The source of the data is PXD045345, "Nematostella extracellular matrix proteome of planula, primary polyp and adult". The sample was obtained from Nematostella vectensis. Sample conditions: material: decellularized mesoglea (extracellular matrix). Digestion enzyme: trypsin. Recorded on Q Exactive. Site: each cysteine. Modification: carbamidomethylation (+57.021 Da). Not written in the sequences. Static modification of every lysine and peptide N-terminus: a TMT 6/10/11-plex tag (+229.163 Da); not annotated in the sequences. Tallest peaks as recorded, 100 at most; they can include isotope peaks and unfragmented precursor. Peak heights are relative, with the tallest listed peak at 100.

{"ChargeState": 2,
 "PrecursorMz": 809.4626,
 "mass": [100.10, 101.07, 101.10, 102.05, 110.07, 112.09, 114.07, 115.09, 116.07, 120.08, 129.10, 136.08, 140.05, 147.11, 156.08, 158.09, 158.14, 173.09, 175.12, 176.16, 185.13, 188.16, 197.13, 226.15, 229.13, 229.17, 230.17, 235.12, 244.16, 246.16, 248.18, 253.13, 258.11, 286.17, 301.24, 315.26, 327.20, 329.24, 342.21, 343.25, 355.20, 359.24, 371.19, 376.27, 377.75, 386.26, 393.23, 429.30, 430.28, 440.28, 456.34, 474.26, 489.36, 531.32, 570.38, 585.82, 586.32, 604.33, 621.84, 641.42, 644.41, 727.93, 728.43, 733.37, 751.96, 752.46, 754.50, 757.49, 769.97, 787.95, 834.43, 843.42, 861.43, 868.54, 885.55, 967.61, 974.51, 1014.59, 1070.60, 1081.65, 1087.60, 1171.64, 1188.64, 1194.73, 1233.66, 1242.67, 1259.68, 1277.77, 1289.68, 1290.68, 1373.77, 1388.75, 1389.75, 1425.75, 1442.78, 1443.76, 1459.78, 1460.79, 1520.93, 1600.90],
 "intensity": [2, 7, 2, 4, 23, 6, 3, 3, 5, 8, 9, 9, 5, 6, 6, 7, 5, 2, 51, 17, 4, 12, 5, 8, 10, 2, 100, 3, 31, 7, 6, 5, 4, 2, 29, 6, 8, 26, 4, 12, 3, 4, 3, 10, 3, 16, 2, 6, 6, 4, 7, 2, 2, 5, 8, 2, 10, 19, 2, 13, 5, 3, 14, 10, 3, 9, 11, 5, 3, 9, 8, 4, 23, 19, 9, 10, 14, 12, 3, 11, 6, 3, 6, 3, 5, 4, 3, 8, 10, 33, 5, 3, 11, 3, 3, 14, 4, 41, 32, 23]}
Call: VGW[Dioxidation]EQLLTAIAR
Estimated confidence: 0.90
Mods: dioxidation on W3
Formula: C70[13C]4H121N18[15N]O21
Calculated mass: 1616.9089 Da
Matched intensity: 42%
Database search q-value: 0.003
Source protein: Alpha actinin (NEMVEDRAFT_v1g206855, A7S4X0)
Residues the ladder does not order: none
Explained peaks:
175.12	y1
246.16	y2
359.24	y3
430.28	y4
531.32	y5
644.41	y6
757.49	y7
885.55	y8
1014.59	y9
1289.68	y11
329.24	b1
386.26	b2
604.33	b3
733.37	b4
861.43	b5
974.51	b6
1087.60	b7
1188.64	b8
1259.68	b9
158.09	y1-NH3
229.13	y2-NH3
342.21	y3-NH3
586.32	b3-H2O
843.42	b5-H2O
301.24	a1
286.17	int. LTA
371.19	int. EQL
101.07	Imm-Q
102.05	Imm-E
112.09	Imm-R-NH3
230.17	intact tag